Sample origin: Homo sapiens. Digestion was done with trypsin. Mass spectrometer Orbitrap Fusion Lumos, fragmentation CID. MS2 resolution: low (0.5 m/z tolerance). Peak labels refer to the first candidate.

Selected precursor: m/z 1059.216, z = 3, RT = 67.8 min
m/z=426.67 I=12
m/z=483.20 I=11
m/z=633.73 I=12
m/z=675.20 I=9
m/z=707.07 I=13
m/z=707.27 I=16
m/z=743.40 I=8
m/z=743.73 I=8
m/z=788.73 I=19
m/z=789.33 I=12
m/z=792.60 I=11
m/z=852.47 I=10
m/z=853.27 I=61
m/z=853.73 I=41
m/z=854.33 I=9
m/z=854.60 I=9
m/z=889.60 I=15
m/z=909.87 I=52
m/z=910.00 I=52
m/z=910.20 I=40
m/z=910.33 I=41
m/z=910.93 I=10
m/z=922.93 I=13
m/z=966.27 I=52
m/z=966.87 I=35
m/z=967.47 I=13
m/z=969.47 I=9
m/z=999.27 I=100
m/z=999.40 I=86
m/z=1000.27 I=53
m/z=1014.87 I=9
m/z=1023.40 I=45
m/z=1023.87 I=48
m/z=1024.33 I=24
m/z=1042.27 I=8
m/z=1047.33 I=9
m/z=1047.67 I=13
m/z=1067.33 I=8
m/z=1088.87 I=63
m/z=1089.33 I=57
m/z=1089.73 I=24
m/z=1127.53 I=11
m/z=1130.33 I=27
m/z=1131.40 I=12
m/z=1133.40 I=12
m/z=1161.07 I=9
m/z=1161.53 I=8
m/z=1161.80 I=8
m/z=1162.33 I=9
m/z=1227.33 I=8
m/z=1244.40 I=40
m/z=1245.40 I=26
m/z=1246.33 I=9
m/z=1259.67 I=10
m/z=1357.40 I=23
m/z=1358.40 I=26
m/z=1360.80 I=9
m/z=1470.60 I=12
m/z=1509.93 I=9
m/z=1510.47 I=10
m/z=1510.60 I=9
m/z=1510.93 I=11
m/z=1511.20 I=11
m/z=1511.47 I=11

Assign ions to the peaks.
675.20: y5
999.27: y8
1130.33: y9
1244.40: y10
1357.40: y11
1470.60: y12
1162.33: y19(2+)
852.47: b2
426.67: b2(2+)
633.73: b6(2+)
707.27: b7(2+)
788.73: b8(2+)
853.27: b9(2+)
910.00: b10(2+)
966.27: b11(2+)
1023.87: b12(2+)
1088.87: b13(2+)
1131.40: y9 13C
1245.40: y10 13C

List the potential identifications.
[+304.2071]-K[+304.2071]DQQSAFYEILNMPNLNEEQR - very high

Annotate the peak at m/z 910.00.
m/z 910.00 is labelled b10(2+), which refers to the first 10 residues (KDQQSAFYEI), charge 2+.

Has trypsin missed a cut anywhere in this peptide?
Missed after K1; count 1.